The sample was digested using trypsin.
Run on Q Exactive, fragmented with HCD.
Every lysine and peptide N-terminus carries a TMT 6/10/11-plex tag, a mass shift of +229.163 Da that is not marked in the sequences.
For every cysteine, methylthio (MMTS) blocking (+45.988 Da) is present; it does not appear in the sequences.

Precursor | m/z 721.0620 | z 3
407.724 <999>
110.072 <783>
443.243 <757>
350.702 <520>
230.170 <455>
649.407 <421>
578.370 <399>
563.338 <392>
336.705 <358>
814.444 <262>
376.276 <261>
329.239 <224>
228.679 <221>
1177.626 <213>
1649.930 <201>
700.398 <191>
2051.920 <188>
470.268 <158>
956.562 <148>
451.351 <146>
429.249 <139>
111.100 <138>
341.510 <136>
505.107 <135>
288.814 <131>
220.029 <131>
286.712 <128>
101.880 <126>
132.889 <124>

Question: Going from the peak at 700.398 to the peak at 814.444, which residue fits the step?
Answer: Peak-to-peak difference 114.046; matches asparagine (N), residue mass 114.043.

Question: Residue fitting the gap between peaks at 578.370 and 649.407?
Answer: The gap is 71.037, which matches alanine (A), residue mass 71.037.

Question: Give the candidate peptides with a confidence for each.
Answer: VFSHNAVGPSDTAATTK (confidence 99%)

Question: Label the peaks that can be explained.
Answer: Imm-H = 110.072, whole tag = 230.170, b1 = 329.239, b4^2 = 350.702, y1 = 376.276, b5^2 = 407.724, b6^2 = 443.243, b3 = 563.338, y3 = 578.370, y4 = 649.407, b4 = 700.398, b5 = 814.444, y10 = 1177.626

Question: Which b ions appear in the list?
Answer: b1, b3, b4, b5 and b6.

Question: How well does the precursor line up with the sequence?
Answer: The deviation from the calculated m/z of 721.0600 is +2.8 ppm.

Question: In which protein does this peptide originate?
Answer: Myosin-binding protein C, cardiac-type (MYBPC3, A0A5F9D9Z5), residues 1115 to 1131.